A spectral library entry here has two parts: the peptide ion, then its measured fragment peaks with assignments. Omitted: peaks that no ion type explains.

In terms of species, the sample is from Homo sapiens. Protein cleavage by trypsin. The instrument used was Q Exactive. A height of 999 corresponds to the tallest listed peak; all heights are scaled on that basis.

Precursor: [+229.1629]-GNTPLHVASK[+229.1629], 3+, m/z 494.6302
[110.071, 999] imm H, [230.170, 367] cleaved tag, [259.196, 13] a1, [287.192, 34] b1, [373.238, 19] a2, [376.276, 148] y1, [401.235, 127] b2, [463.308, 223] y2, [474.287, 148] a3, [484.271, 81] b3-H2O,
[502.282, 527] b3, [516.336, 33] y3-H2O, [534.345, 500] y3, [571.339, 30] a4, [581.325, 44] b4-H2O, [599.336, 44] b4, [615.405, 13] y4-H2O, [633.414, 268] y4, [684.424, 358] a5, [712.419, 548] b5,
[770.474, 46] y5, [821.482, 67] a6, [849.479, 48] b6
Confidence: highly likely, 90%

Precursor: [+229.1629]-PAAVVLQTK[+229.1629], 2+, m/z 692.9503
[199.144, 19] int(VV), [230.170, 999] cleaved tag, [242.150, 40] int(LQ), [270.182, 37] int(AVV), [327.222, 26] b1, [370.265, 163] a2, [376.275, 192] y1, [398.260, 443] b2, [441.302, 139] a3, [469.297, 658] b3,
[477.324, 197] y2, [540.370, 107] a4, [568.366, 561] b4, [587.371, 17] y3-H2O, [588.357, 58] y3-NH3, [605.382, 159] y3, [639.435, 39] a5, [667.434, 362] b5, [718.466, 194] y4, [752.521, 30] a6,
[780.518, 130] b6, [817.535, 139] y5, [908.578, 59] b7, [916.600, 75] y6, [987.640, 66] y7
Confidence: almost certain, 99%

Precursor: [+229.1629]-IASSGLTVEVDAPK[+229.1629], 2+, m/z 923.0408
[201.123, 35] int(TV), [230.170, 999] cleaved tag, [315.259, 245] a1, [343.254, 283] b1, [376.276, 314] y1, [386.297, 43] a2, [414.291, 193] b2, [473.329, 618] y2, [483.312, 24] b3-H2O, [501.323, 142] b3,
[526.355, 38] y3-H2O, [544.365, 340] y3, [560.361, 48] a4, [570.343, 35] b4-H2O, [588.355, 110] b4, [617.381, 25] a5, [627.366, 34] b5-H2O, [645.376, 257] b5, [659.392, 78] y4, [730.465, 123] a6,
[758.461, 259] b6, [831.514, 40] a7, [841.498, 97] b7-H2O, [859.509, 220] b7, [887.502, 40] y6, [930.583, 27] a8, [940.567, 65] b8-H2O, [958.577, 78] b8, [986.573, 23] y7, [1059.624, 20] a9,
[1087.620, 143] b9, [1186.687, 21] b10, [1301.715, 123] b11
Confidence: almost certain, 99%

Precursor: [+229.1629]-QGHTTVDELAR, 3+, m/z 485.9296
[102.055, 25] imm E, [110.071, 461] imm H, [112.087, 21] imm R-NH3, [158.092, 73] y1-NH3, [167.093, 43] int(GH-CO), [173.129, 45] int(TV-CO), [175.108, 25] int(TT-CO), [175.119, 248] y1, [185.092, 51] int(TT-H2O), [195.088, 22] int(GH),
[201.123, 27] int(TV), [203.103, 25] int(TT), [215.103, 33] int(VD), [217.082, 25] int(DE-CO), [229.130, 77] y2-NH3, [230.170, 133] cleaved tag, [245.077, 98] int(DE), [246.156, 43] y2, [316.150, 26] int(TVD), [330.234, 62] a1,
[342.213, 40] y3-NH3, [344.145, 40] int(VDE), [358.161, 46] int(DEL), [358.229, 196] b1, [387.255, 35] a2, [415.250, 527] b2, [445.193, 25] int(TVDE), [470.272, 45] y4-H2O, [479.927, 22] parent-H2O+++, [488.282, 284] y4,
[512.265, 23] y9-H2O++, [524.314, 999] a3, [540.269, 39] b8-H2O++, [552.309, 430] b3, [586.282, 34] y5-NH3, [603.310, 359] y5, [625.361, 52] a4, [635.346, 198] b4-H2O, [653.357, 128] b4, [702.377, 230] y6,
[736.394, 134] b5-H2O, [803.425, 203] y7, [904.472, 87] y8, [950.489, 67] b7-H2O
Confidence: almost certain, 99%